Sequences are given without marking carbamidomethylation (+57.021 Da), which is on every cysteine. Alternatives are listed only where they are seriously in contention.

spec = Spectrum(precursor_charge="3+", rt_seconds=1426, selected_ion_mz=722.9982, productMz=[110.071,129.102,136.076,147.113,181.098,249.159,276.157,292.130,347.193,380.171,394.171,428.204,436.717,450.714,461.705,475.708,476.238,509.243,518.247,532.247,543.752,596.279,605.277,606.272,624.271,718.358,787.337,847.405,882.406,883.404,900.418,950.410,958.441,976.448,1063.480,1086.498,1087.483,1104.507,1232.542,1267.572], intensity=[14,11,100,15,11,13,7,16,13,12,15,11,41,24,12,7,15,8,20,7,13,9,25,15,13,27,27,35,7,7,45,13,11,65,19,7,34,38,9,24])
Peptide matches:
  HKNEDYLYQEELEEAEK: secure
Theoretical neutral mass: 2165.9753 Da
Precursor error: -1.2 ppm
Explained intensity: 80%
Backbone bonds with an ion: 13 of 16
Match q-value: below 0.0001
Neutral mass: 2165.973 Da
Order not shown by the fragments: H1-E4
Annotated peaks: H immonium 110.071, y1-H2O 129.102, Y immonium 136.076, y1 147.113, y2 276.157, internal-YQ 292.130, y3 347.193, b6++ 394.171, b7++ 450.714, y4 476.238, b4 509.243, b8++ 532.247, y9-H2O++ 543.752, b9++ 596.279, y5 605.277, b5 624.271, y6 718.358, b6 787.337, y7 847.405, b7-H2O 882.406, b7-NH3 883.404, b7 900.418, y8-H2O 958.441, y8 976.448, b8 1063.480, y9-H2O 1086.498, y9-NH3 1087.483, y9 1104.507, y10 1267.572

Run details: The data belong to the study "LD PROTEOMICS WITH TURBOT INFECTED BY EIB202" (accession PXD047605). Sampled organism(s): Scophthalmus maximus. Sample conditions: material: liver lipid droplets; time: 48 hours post-injection; treatment: PBS injection (control). Proteolytic enzyme: trypsin. Acquisition details: instrument Q Exactive HF, fragmentation HCD.